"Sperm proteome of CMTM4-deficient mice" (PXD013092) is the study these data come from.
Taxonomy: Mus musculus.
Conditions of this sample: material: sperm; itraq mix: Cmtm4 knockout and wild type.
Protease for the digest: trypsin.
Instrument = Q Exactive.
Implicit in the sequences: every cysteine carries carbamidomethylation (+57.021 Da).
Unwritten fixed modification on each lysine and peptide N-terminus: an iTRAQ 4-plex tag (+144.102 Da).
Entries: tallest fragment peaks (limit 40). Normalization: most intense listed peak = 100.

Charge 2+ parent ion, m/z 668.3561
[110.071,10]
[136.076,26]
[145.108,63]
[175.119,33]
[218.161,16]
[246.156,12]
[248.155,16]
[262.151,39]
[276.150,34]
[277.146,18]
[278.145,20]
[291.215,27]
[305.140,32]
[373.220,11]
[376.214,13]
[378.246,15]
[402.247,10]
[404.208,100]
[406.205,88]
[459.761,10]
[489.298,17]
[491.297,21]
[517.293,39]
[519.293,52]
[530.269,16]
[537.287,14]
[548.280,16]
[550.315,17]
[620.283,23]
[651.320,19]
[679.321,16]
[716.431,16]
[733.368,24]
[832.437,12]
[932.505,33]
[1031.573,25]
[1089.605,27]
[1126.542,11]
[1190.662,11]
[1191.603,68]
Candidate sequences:
1. CVSELVIESR, probability 99%
PTMs: only the fixed ones
Formula: C53[13C]3H98N15[15N]O19S
Precursor mass error: -0.7 ppm
Backbone bonds with an ion: 7 of 9
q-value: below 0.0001
Protein match: Nuclear pore complex protein Nup93 (Nup93, Q8BJ71)
Protein positions: 569-578
Taxon: Mus musculus
Observed mass: 1334.698 Da
Residues whose order the peaks leave open: S3-E4, I7-E8
Annotated peaks:
- 145.108: cleaved tag
- 175.119: y1
- 262.151: y2
- 277.146: a1
- 305.140: b1
- 376.214: a2
- 404.208: b2
- 620.283: b4
- 716.431: y6
- 733.368: b5
- 832.437: b6
- 932.505: y8
- 1031.573: y9